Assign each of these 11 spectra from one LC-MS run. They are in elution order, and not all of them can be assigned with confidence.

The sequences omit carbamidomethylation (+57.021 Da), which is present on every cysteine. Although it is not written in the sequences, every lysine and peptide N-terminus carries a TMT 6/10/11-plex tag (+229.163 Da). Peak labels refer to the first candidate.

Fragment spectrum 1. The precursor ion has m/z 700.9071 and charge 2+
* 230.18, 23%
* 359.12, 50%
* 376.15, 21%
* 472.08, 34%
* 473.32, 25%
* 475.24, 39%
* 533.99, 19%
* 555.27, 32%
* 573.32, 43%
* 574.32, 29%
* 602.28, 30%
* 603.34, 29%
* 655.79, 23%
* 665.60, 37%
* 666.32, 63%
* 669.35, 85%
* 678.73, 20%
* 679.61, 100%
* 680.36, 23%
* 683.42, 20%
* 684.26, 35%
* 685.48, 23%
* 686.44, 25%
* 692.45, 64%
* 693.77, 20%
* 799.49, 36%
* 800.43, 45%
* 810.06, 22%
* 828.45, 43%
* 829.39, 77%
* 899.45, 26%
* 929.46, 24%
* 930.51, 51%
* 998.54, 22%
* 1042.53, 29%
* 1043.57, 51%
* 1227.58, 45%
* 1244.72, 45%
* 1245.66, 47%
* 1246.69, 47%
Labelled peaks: 602.28 = y6, 828.45 = y8, 929.46 = y9, 1042.53 = y10, 359.12 = b1, 573.32 = b3, 799.49 = b5, 555.27 = b3-H2O
Sequences that fit:
  ELTPQ[Deamidated]VVSAAR	0.65
  other	0.35
Measured neutral mass: 1399.800 Da

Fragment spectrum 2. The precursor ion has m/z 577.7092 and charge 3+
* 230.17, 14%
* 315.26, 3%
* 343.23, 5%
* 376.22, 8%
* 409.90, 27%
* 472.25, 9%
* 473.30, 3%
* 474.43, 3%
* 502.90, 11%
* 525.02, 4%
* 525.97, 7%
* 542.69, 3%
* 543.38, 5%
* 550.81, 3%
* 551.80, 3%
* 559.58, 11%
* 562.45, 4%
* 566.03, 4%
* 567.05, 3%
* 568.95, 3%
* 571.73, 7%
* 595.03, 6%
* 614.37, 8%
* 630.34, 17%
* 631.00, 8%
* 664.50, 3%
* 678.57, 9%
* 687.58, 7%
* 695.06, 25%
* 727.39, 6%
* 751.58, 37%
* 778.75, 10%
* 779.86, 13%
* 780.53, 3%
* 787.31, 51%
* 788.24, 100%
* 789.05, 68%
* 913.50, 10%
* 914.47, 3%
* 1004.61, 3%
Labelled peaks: no assignments
Sequences that fit: not identified
Measured neutral mass: 1730.106 Da

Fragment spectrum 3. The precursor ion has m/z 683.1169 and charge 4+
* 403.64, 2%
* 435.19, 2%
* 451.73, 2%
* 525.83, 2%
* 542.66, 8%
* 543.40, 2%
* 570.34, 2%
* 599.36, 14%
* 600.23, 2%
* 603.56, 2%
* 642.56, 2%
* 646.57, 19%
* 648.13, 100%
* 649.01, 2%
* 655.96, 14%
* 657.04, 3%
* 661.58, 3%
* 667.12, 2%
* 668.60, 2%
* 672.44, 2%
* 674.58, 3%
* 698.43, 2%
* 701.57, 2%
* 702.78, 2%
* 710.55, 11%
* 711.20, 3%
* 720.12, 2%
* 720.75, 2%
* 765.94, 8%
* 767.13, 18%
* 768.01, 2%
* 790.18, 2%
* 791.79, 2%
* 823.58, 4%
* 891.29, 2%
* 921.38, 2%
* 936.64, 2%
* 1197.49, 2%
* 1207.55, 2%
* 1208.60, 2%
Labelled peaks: no assignments
Sequences that fit: not identified
Measured neutral mass: 2728.438 Da

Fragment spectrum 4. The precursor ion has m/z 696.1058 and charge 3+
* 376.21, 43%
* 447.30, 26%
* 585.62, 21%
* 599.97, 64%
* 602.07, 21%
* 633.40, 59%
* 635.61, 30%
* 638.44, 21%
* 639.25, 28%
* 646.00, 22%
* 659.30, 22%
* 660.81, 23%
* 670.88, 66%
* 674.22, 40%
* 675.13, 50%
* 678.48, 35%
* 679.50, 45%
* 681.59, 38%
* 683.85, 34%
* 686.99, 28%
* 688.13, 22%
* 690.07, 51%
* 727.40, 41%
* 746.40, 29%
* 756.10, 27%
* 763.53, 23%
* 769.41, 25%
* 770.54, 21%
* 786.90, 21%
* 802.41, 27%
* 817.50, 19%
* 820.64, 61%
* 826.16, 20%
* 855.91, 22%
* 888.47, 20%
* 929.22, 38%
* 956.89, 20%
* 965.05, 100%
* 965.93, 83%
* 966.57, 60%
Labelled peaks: 376.21 = y1, 447.30 = y2, 633.40 = y4, 746.40 = y5, 817.50 = y6, 888.47 = y7, 786.90 = y11++, 599.97 = b7++, 635.61 = b8++, 670.88 = b9++, 727.40 = b10++, 756.10 = b11++, 820.64 = b12++, 855.91 = b13++, 690.07 = parent-H2O+++
Sequences that fit:
  GQVAKLE[Methyl]AALGEAK	0.85
  other	0.15
Chemical formula: C85[13C]12H167N20[15N]3O26; Measured neutral mass: 2085.296 Da

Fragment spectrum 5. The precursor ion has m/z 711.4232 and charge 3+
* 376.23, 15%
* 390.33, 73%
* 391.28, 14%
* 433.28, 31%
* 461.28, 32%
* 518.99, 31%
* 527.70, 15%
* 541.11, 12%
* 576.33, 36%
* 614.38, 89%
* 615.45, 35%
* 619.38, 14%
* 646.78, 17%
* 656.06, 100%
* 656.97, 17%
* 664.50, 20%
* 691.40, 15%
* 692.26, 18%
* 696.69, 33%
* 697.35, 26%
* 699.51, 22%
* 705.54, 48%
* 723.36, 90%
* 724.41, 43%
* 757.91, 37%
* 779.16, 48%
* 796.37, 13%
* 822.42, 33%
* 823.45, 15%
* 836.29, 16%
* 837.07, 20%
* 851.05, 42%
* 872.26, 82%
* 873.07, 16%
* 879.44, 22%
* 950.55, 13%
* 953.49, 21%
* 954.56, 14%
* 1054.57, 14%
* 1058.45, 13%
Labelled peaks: no assignments
Sequences that fit: no confident match
Measured neutral mass: 2131.248 Da

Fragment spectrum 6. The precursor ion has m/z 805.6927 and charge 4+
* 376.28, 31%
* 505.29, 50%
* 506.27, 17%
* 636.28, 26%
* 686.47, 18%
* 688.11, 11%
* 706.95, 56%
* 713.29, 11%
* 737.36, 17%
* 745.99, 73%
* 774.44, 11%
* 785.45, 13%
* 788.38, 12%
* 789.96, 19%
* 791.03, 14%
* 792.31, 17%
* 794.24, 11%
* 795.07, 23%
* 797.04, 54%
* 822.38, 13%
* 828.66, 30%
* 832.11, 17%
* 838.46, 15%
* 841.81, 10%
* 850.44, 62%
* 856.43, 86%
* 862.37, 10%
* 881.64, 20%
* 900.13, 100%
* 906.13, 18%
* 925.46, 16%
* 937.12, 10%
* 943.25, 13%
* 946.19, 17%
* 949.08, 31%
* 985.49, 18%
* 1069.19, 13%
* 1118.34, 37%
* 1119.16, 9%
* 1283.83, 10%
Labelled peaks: no assignments
Sequences that fit: not identified
Measured neutral mass: 3218.742 Da

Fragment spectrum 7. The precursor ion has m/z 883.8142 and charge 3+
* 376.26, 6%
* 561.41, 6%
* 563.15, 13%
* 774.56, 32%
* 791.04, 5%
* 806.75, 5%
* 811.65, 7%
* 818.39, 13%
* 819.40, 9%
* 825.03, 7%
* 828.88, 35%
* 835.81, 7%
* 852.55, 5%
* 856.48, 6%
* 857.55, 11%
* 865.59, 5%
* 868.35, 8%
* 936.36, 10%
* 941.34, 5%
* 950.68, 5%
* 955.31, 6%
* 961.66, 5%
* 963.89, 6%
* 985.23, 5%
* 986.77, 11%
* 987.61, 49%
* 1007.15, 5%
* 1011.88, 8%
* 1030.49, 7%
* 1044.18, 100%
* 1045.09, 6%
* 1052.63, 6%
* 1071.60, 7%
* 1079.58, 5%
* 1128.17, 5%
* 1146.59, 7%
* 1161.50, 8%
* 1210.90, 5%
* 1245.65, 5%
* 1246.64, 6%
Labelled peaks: 563.15 = y4, 857.55 = y12++, 986.77 = y14++, 936.36 = b6, 1146.59 = b8, 1245.65 = b9, 987.61 = b13++, 1044.18 = b14++, 774.56 = b16+++, 828.88 = b17+++
Sequences that fit:
  YGPMEEPLVIE[Methyl]KDLPHYF	0.25
  YGPMEEPLVIEKD[Methyl]LPHYF	0.15
  other	0.60
Measured neutral mass: 2648.421 Da

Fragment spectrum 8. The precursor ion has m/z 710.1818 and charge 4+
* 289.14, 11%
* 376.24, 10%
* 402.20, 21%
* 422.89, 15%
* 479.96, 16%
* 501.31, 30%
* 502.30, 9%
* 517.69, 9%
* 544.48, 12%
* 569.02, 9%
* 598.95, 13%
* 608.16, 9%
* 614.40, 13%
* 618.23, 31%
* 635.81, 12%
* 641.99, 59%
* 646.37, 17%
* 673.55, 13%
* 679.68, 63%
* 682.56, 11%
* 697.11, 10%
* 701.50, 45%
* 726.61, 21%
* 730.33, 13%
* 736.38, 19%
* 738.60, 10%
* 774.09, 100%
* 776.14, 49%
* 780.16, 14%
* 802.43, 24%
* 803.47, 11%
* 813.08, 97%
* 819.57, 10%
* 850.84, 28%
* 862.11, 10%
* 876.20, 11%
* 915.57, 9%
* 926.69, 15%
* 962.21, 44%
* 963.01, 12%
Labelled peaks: 289.14 = y2, 402.20 = y3, 501.31 = y4, 614.40 = y5, 802.43 = y7, 915.57 = y8, 726.61 = b9++, 776.14 = b10++, 862.11 = b12++, 926.69 = b13++, 962.21 = b14++, 502.30 = y4 isotope, 803.47 = y7 isotope
Sequences that fit:
  KPLVIIAE[Methyl]DVDGEALSTLVLNR	0.15
  KPLVIIAED[Methyl]VDGEALSTLVLNR	0.15
  other	0.70
Measured neutral mass: 2836.698 Da

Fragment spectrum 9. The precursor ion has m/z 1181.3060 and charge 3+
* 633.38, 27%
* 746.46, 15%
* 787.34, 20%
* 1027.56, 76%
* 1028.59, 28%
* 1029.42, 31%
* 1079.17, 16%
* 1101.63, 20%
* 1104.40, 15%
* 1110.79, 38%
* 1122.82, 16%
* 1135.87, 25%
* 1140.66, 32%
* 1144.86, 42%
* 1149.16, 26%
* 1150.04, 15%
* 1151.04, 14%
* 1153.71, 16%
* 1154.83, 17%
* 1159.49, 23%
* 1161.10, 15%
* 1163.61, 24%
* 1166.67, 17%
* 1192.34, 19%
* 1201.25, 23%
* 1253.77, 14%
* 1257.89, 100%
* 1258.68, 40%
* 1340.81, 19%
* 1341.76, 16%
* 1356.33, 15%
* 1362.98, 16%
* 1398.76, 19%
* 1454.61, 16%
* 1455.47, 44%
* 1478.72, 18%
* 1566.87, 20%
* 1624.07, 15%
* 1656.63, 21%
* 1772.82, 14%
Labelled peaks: 633.38 = y3, 746.46 = y4, 1027.56 = y7, 1140.66 = y8, 1253.77 = y9, 1340.81 = y10, 787.34 = b5, 1772.82 = b15, 1144.86 = b19++, 1201.25 = b20++, 1257.89 = b21++, 1362.98 = b23++, 1454.61 = b25++, 1161.10 = y19-H2O++, 1028.59 = y7 isotope, 1341.76 = y10 isotope
Sequences that fit:
  GCPNEPNFGSLSALVYQHSIIPLALPCK with an M+1 precursor	0.35
  GCPNEPNFGSLSALVYQ[Deamidated]HSIIPLALPCK	0.25
  GCPNEPN[Deamidated]FGSLSALVYQHSIIPLALPCK	0.20
  other	0.20
Measured neutral mass: 3540.896 Da (M+1 peak)

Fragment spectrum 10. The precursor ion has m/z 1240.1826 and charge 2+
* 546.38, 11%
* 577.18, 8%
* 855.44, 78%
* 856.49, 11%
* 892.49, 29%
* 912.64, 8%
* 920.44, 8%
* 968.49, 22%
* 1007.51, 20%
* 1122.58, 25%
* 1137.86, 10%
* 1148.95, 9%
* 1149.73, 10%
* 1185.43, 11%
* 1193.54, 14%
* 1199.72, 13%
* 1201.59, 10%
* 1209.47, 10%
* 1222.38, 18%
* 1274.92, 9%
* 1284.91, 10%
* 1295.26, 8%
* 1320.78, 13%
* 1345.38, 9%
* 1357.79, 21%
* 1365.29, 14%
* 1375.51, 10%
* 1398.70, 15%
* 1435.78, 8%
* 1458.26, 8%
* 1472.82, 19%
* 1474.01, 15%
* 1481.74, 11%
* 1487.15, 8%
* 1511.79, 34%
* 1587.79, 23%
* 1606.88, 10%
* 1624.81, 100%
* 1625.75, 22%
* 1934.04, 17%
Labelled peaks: 546.38 = y3, 855.44 = y6, 968.49 = y7, 1357.79 = y10, 1472.82 = y11, 1587.79 = y12, 577.18 = b3, 892.49 = b6, 1007.51 = b7, 1122.58 = b8, 1398.70 = b10, 1511.79 = b11, 1624.81 = b12, 1934.04 = b15, 1606.88 = b12-H2O, 856.49 = y6 isotope, 1474.01 = y11 isotope, 1625.75 = b12 isotope
Sequences that fit:
  ALYLSDN[Deamidated]DFEILPPDIGK	0.90
Chemical formula: C109[13C]8H181N21[15N]2O35; Measured neutral mass: 2478.351 Da

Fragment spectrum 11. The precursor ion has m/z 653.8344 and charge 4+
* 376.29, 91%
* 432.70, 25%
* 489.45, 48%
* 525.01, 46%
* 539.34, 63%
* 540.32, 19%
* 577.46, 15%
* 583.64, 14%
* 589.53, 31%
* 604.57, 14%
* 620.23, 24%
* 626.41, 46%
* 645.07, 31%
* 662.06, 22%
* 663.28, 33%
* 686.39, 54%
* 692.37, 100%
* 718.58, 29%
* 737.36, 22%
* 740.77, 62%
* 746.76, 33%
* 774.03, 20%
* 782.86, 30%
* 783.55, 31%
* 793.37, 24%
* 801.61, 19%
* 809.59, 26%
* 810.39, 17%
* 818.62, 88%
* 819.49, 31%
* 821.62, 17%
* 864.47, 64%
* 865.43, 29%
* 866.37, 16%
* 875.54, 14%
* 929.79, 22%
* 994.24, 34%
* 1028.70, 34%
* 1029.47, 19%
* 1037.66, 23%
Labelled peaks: 376.29 = y1, 539.34 = y2, 626.41 = y3, 662.06 = y9++, 718.58 = y10++, 782.86 = y11++, 818.62 = y12++, 793.37 = b5, 864.47 = b6, 432.70 = b6++, 589.53 = b9++, 821.62 = b13++, 929.79 = b15++, 994.24 = b16++, 1037.66 = b17++, 737.36 = y4-H2O, 774.03 = y11-H2O++, 809.59 = y12-H2O++, 1028.70 = b17-H2O++, 540.32 = y2 isotope, 865.43 = b6 isotope
Sequences that fit:
  TAFDEAIAELDTLSEESYK and a sodium ion in place of a proton (+21.982 Da), position not fixed by the fragments	0.90
Measured neutral mass: 2611.308 Da

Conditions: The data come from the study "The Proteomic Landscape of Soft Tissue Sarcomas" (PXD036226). The sample comes from Homo sapiens. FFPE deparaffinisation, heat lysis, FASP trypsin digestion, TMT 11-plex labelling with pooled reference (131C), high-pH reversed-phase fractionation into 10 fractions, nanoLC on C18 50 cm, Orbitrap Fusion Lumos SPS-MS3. For digestion, trypsin was used. The fragmentation method was CID, and the measurements were made on Orbitrap Fusion Lumos. Fragment tolerance: 0.5 m/z.